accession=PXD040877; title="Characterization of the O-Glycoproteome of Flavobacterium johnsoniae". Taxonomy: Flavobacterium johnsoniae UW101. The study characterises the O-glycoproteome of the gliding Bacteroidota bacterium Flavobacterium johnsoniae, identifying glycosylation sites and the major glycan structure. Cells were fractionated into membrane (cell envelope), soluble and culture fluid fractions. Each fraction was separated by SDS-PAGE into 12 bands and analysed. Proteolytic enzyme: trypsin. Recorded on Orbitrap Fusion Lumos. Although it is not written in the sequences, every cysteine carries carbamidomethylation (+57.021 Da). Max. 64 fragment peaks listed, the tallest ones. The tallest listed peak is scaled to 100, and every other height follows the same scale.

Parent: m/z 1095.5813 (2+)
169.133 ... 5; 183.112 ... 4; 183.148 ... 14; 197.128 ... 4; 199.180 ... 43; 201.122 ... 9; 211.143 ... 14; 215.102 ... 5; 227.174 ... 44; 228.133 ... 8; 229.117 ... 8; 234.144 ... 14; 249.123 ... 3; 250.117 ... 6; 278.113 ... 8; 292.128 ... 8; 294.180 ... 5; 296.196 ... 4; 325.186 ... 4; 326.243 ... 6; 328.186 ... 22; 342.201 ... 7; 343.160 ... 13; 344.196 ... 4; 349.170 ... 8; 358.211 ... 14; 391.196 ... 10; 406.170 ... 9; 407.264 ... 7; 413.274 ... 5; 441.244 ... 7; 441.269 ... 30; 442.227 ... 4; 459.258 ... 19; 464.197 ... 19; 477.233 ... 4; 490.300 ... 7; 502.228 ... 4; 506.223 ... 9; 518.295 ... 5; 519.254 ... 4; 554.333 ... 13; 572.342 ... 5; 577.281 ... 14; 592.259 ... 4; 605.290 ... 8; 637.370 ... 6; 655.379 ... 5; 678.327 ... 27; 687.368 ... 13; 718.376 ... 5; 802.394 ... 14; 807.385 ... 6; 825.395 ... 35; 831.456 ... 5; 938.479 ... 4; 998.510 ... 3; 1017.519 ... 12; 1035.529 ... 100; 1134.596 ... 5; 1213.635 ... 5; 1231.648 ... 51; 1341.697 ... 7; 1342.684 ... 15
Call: LIVDINYQPVPIFTIDDSK
P(correct): 99%
Other candidates: n/a
Elemental formula: C102H160N22O31; Theoretical neutral mass: 2189.1620 Da; Precursor error: -6.4 ppm; From protein: histidine kinase (Fjoh_3820, A5FD80); Location: 216-234; Organism: Flavobacterium johnsoniae; Order taken from the database: I5-Y7, S18-K19
Fragment matches:
m/z 1035.529: y9+
m/z 1231.648: y11+
m/z 227.174: b2+
m/z 199.180: a2+
m/z 825.395: y7+
m/z 441.269: b4+
m/z 678.327: y6+
m/z 328.186: int(IVD)
m/z 464.197: y4+
m/z 459.258: int(PIFT)
m/z 1342.684: y12-NH3+
m/z 183.148: int(PI-CO)
m/z 577.281: y5+
m/z 211.143: int(PI)
m/z 234.144: y2+
m/z 358.211: int(PIF)
m/z 343.160: int(DIN)
m/z 554.333: int(PVPIF)
m/z 687.368: int(PIFTID)
m/z 1017.519: y9-H2O+
m/z 391.196: int(INY)
m/z 506.223: int(DINY)
m/z 406.170: int(NYQ)
m/z 201.122: int(DI-CO)
m/z 349.170: y3+
m/z 228.133: int(IN)
m/z 278.113: int(NY)
m/z 229.117: int(DI)
m/z 292.128: int(YQ)
m/z 1341.697: y12-H2O+
m/z 407.264: int(PVPI)
m/z 250.117: int(NY-CO)
m/z 807.385: y7-H2O+
m/z 326.243: b3+
m/z 294.180: int(PVP)
m/z 831.456: b7+
m/z 655.379: int(PVPIFT)
m/z 1213.635: y11-H2O+
m/z 572.342: int(PIFTI)
m/z 413.274: a4+
m/z 215.102: int(VD)
m/z 1134.596: y10+
m/z 169.133: int(PV-CO)
m/z 197.128: int(PV)
m/z 442.227: int(VDIN)
m/z 938.479: y8+
m/z 325.186: int(QPV)
m/z 519.254: int(INYQ)
m/z 477.233: int(FTID)
m/z 249.123: int(FT)